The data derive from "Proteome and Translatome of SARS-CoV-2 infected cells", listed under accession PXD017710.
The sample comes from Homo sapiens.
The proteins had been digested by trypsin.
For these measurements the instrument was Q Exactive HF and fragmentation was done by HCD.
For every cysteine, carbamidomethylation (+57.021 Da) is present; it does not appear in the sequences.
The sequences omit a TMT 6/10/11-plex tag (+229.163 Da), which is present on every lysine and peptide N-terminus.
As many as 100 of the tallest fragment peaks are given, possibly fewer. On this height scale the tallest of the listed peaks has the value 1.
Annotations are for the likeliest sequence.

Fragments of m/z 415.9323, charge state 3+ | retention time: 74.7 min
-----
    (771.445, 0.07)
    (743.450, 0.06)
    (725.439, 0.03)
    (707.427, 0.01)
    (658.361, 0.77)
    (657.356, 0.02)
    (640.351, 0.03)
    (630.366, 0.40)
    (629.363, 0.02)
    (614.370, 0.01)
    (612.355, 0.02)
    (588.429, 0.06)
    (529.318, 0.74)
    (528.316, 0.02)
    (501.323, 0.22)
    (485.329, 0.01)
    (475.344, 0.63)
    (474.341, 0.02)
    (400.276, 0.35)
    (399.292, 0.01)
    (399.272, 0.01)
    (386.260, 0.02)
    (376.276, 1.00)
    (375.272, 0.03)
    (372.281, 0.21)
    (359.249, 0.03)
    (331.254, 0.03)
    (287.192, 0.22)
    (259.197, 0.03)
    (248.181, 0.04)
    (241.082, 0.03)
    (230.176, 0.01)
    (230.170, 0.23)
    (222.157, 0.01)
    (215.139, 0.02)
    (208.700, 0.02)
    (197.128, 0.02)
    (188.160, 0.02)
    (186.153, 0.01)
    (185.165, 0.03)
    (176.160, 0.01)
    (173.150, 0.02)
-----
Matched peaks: 376.28: y1, 475.34: y2, 588.43: y3, 287.19: b1, 400.28: b2, 529.32: b3, 658.36: b4, 771.45: b5, 359.25: y1-NH3, 640.35: b4-H2O, 259.20: a1, 372.28: a2, 501.32: a3, 630.37: a4, 743.45: a5, 230.17: whole tag
Call: GLEELVK (prob. 99%)
Modifications: only the fixed ones
Precursor error: +0.4 ppm
Matched intensity: 91%
Taxon: Homo sapiens
Neutral mass: 1244.775 Da